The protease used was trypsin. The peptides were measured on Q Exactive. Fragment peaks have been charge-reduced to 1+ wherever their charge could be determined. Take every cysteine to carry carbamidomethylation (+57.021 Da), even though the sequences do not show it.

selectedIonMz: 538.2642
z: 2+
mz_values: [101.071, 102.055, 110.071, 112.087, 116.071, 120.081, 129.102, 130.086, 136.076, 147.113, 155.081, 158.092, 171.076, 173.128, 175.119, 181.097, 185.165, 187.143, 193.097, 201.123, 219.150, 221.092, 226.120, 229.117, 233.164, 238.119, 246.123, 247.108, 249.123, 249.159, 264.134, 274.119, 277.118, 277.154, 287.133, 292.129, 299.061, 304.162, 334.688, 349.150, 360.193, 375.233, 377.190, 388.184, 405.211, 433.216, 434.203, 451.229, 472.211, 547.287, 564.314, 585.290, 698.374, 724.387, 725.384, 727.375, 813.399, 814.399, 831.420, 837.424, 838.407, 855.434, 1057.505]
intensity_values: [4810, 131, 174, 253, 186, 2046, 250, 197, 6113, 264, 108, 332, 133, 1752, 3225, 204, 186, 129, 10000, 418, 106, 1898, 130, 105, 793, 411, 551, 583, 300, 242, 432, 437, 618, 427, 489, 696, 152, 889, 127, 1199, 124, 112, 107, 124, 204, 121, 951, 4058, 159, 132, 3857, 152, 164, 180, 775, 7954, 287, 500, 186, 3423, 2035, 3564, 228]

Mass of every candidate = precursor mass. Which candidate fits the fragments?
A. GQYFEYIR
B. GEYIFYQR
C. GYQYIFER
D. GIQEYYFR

GYQYIFER, option C.

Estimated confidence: 99%
Assignments: imm. Q (101.071) | imm. E (102.055) | imm. R-NH3 (112.087) | imm. F (120.081) | imm. Y (136.076) | y1-NH3 (158.092) | y1 (175.119) | a2 (193.097) | b2 (221.092) | int. FE-CO (249.123) | int. YI-CO (249.159) | int. YQ-CO (264.134) | int. FE (277.118) | int. YI (277.154) | y2-NH3 (287.133) | int. YQ (292.129) | y2 (304.162) | b3 (349.150) | int. QYI (405.211) | y3-H2O (433.216) | y3-NH3 (434.203) | y3 (451.229) | y4-NH3 (547.287) | y4 (564.314) | y5 (727.375) | y6-H2O (837.424) | y6-NH3 (838.407) | y6 (855.434)